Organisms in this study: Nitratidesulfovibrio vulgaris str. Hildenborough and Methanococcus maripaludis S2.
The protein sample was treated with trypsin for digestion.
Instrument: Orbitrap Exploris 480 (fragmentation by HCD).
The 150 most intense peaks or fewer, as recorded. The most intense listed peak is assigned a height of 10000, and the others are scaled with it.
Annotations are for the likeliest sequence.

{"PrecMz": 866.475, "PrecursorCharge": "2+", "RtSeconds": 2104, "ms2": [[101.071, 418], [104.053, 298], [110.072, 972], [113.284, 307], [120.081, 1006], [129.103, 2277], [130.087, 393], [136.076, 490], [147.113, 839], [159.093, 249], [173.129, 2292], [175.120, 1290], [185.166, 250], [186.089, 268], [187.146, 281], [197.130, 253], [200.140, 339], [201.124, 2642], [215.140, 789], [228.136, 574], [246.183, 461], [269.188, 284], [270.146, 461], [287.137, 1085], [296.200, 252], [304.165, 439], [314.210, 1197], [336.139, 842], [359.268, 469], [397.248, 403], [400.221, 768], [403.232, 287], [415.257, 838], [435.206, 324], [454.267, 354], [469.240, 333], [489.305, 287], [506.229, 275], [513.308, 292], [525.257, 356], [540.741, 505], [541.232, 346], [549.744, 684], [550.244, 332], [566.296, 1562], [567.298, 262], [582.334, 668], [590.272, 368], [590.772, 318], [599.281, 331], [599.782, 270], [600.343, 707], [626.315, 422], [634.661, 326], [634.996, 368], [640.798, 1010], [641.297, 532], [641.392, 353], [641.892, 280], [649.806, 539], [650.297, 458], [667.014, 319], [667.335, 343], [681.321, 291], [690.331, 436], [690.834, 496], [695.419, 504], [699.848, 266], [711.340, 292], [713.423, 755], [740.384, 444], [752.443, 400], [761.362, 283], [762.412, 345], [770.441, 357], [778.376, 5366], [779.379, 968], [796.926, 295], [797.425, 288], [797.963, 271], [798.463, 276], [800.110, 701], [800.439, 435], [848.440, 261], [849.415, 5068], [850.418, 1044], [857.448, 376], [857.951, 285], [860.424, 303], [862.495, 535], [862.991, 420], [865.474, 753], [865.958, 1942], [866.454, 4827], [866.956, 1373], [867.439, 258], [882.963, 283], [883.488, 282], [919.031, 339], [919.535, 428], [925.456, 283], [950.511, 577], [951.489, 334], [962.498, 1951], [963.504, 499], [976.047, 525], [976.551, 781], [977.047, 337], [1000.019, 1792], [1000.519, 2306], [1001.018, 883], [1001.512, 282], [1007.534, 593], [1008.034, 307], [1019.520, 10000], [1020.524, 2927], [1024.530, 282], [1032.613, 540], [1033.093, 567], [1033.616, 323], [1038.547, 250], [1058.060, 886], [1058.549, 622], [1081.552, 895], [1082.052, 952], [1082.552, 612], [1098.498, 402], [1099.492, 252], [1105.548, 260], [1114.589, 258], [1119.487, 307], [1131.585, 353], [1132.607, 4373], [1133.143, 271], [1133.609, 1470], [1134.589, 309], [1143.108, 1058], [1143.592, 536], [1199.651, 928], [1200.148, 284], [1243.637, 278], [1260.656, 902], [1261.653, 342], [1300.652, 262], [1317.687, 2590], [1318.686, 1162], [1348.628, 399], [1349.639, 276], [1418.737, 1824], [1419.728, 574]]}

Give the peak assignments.
m/z 101.071: Q immonium
m/z 136.076: Y immonium
m/z 173.129: a2
m/z 175.120: y1
m/z 186.089: int. GQ
m/z 187.146: int. LT-CO
m/z 197.130: int. LT-H2O
m/z 201.124: b2
m/z 215.140: int. LT
m/z 287.137: y2-NH3
m/z 296.200: b3-H2O
m/z 304.165: y2
m/z 314.210: b3
m/z 397.248: b4-H2O
m/z 400.221: int. LTGQ
m/z 403.232: y3
m/z 415.257: b4
m/z 454.267: b5-H2O
m/z 566.296: y4
m/z 567.298: y4 isotope
m/z 582.334: b6-H2O
m/z 600.343: b6
m/z 681.321: y5
m/z 695.419: b7-H2O
m/z 713.423: b7
m/z 770.441: b8
m/z 778.376: y6
m/z 779.379: y6 isotope
m/z 849.415: y7
m/z 850.418: y7 isotope
m/z 962.498: y8
m/z 963.504: y8 isotope
m/z 1019.520: y9
m/z 1020.524: y9 isotope
m/z 1114.589: y10-H2O
m/z 1132.607: y10
m/z 1133.609: y10 isotope
m/z 1243.637: y11-NH3
m/z 1260.656: y11
m/z 1261.653: y11 isotope
m/z 1300.652: y12-NH3
m/z 1317.687: y12
m/z 1318.686: y12 isotope
m/z 1418.737: y13

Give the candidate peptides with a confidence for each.
SLLTGQLGLAPDYVER
P(correct): 0.99